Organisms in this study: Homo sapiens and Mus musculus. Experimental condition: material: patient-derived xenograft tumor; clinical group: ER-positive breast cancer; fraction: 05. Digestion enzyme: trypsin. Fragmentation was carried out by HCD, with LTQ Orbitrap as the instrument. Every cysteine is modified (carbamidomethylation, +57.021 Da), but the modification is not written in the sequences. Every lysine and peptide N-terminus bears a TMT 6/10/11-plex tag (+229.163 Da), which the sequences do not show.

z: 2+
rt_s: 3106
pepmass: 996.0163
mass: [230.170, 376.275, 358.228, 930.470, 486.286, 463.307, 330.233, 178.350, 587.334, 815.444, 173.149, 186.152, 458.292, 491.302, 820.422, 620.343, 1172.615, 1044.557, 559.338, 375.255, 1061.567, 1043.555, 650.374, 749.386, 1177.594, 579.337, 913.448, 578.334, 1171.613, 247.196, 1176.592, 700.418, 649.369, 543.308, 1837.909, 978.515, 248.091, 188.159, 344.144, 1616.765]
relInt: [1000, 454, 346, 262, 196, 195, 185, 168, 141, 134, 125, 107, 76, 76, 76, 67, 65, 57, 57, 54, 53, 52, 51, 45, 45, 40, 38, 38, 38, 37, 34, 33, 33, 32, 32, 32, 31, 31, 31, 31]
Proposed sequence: QQTLDDLQAEEDK
Confidence in the match: confident
Competing matches: nothing close
Elemental formula: C78[13C]8H141N19[15N]2O32
Precursor error: -4.0 ppm
Explained intensity: 76%
Neutral mass: 1990.018 Da
Fragment annotation: 230.170 cleaved tag; 376.275 y1; 358.228 b1; 930.470 b6; 486.286 b2; 330.233 a1; 587.334 b3; 815.444 b5; 458.292 a2; 491.302 y2; 820.422 y5; 620.343 y3; 1044.557 b7 13C; 559.338 a3; 1061.567 y7; 1043.555 b7; 749.386 y4; 1177.594 y8 13C; 913.448 b6-NH3; 1171.613 b8; 1176.592 y8; 700.418 b4; 344.144 internal-LDD